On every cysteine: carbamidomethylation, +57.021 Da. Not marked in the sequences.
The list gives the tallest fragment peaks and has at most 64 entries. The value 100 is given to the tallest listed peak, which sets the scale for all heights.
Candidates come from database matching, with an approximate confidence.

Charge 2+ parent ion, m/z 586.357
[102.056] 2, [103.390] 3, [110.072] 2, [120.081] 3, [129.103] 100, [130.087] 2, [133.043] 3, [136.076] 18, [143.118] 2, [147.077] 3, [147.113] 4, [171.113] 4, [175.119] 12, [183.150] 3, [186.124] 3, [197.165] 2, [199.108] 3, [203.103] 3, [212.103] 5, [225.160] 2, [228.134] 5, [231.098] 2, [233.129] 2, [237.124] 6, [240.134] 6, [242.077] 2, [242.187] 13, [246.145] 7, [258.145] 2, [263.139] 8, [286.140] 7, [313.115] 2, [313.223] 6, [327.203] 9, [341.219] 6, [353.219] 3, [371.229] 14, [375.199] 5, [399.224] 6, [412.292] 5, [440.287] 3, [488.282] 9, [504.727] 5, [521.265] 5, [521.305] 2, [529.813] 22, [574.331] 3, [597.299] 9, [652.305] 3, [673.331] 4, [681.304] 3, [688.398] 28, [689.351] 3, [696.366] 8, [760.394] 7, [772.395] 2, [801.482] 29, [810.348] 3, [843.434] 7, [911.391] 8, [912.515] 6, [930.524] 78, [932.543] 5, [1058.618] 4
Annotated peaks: [(175.12, "y1"), (375.20, "y3"), (488.28, "y4"), (688.40, "y6"), (801.48, "y7"), (930.52, "y8"), (1058.62, "y9"), (529.81, "y9++"), (242.19, "b2"), (371.23, "b3"), (912.52, "y8-H2O"), (521.31, "y9-NH3++"), (225.16, "b2-NH3"), (353.22, "b3-H2O"), (240.13, "int(KE-H2O)"), (258.15, "int(KE)"), (102.06, "imm. E")]
Match: IKELTVLAER
Assignment confidence: 99%
Mods: none
Theoretical neutral mass: 1170.6972 Da
Bonds covered: 7 of 9
Protein: Spectrin alpha chain, non-erythrocytic 1-like (LOC116308157, A0A6P8J9G7)
Precursor neutral mass: 1170.699 Da
Residues whose order the peaks leave open: T5-V6, A8-E9

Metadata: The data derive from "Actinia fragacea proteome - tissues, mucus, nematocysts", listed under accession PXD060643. The sample was obtained from Actinia fragacea. Conditions of this sample: extract: SDT buffer protein extract, trypsin digest. Proteins were cut into peptides with trypsin. Instrument: Q Exactive HF, HCD.